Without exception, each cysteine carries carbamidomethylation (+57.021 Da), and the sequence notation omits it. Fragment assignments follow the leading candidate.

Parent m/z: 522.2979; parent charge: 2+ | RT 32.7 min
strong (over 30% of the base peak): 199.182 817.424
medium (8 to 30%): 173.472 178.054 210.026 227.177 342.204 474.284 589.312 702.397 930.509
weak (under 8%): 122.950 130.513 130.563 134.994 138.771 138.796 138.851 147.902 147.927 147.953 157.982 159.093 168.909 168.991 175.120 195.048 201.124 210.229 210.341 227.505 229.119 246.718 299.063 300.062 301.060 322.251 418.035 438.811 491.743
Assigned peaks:
mz,ion
175.120,y1
474.284,y3
589.312,y4
702.397,y5
817.424,y6
930.509,y7
227.177,b2
342.204,b3
199.182,a2
201.124,int(LD-CO)
229.119,int(LD)
159.093,immonium W
First choice: LLDLDWLR
How sure: 99%
Chemical formula: C49H78N12O13
Protein: Putative NAD(P) oxidoreductase, FAD-containing subunit (KsCSTR_29670, Q1Q5P1)
Termini: one end was not made by the enzyme

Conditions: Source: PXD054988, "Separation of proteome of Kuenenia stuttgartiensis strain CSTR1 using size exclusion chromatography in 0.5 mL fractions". Organism: Candidatus Kuenenia stuttgartensis. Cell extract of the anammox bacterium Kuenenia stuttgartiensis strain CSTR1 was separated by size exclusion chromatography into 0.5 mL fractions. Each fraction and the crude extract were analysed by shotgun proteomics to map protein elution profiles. Sample conditions: run type: fraction series; strain: CSTR1; material: cell extract; extract: size exclusion fraction F4 (0.5 mL); fraction: F4. Proteins were cut into peptides with trypsin. Spectra were recorded on Orbitrap Fusion using HCD fragmentation.